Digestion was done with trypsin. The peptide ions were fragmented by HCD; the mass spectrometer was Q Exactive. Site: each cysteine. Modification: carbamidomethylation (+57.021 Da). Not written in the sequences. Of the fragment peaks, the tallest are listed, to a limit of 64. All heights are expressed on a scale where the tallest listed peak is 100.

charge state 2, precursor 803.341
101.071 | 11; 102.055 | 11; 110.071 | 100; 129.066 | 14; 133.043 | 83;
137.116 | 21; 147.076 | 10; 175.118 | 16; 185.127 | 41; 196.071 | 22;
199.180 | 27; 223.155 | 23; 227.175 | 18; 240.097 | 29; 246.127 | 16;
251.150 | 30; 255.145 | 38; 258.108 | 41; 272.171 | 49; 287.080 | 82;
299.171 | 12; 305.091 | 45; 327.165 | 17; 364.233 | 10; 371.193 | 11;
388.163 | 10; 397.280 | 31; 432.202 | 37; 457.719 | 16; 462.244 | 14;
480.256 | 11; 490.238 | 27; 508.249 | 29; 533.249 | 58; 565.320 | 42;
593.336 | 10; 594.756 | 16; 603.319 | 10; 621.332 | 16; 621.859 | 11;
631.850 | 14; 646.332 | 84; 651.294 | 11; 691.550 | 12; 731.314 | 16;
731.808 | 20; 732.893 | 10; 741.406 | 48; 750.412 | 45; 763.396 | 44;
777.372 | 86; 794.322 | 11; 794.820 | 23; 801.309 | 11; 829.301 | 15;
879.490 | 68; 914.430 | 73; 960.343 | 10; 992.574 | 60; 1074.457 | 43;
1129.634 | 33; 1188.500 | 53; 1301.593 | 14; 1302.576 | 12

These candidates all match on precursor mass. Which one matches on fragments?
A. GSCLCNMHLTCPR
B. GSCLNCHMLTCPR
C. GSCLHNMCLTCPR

Option B. For the b and y ions, the match counts are 14 for A, 17 for B and 12 for C.

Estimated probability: 99%
Fragment assignments: 110.07: Imm-H | 133.04: Imm-C(cam) | 175.12: y1 | 255.15: y2-17 | 272.17: y2 | 287.08: b3-18 | 305.09: b3 | 388.16: internal-CLN | 432.20: y3 | 457.72: y7^2 | 533.25: y4 | 594.76: y9^2 | 646.33: y5 | 651.29: y10^2 | 731.31: y11^2 | 777.37: y6 | 794.82: parent-17^2 | 801.31: a7 | 829.30: b7 | 914.43: y7 | 960.34: b8 | 1074.46: y8 | 1188.50: y9 | 1301.59: y10